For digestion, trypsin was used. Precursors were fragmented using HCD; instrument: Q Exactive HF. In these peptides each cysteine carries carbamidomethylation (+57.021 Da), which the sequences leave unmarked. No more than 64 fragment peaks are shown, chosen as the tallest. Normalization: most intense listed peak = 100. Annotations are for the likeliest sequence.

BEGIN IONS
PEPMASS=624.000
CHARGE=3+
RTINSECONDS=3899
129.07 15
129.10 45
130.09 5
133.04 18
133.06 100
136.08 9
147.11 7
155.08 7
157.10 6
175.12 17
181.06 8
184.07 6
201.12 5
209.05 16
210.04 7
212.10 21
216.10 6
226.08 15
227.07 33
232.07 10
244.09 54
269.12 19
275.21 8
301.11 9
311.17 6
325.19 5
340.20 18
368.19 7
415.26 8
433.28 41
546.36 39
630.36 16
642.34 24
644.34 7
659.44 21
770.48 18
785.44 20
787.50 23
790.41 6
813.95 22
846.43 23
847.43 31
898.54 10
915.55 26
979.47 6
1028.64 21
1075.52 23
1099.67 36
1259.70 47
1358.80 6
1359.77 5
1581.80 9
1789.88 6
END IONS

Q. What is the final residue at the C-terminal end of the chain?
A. Lysine, i.e. K.

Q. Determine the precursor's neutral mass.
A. 1868.978 Da = 3 × (m/z − 1.00728).

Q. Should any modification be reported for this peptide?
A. No, none.

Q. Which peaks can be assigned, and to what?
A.
* 147.11 = y1
* 275.21 = y2
* 433.28 = y4
* 546.36 = y5
* 659.44 = y6
* 787.50 = y7
* 915.55 = y8
* 1028.64 = y9
* 1099.67 = y10
* 1259.70 = y11
* 630.36 = y11²⁺
* 785.44 = y14²⁺
* 813.95 = y15²⁺
* 244.09 = b2
* 301.11 = b3
* 129.10 = y1-H2O
* 130.09 = y1-NH3
* 415.26 = y4-H2O
* 770.48 = y7-NH3
* 898.54 = y8-NH3
* 226.08 = b2-H2O
* 227.07 = b2-NH3
* 216.10 = a2
* 155.08 = internal GP
* 212.10 = internal PN
* 232.07 = internal CA
* 269.12 = internal GPN
* 311.17 = internal PNV
* 368.19 = internal GPNV
* 133.04 = C(cam) immonium

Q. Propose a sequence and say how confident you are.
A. DQGPNVCALQQILGTKK
Posterior probability: 0.99

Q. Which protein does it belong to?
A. Periostin (POSTN, Q15063), residues 38 to 54.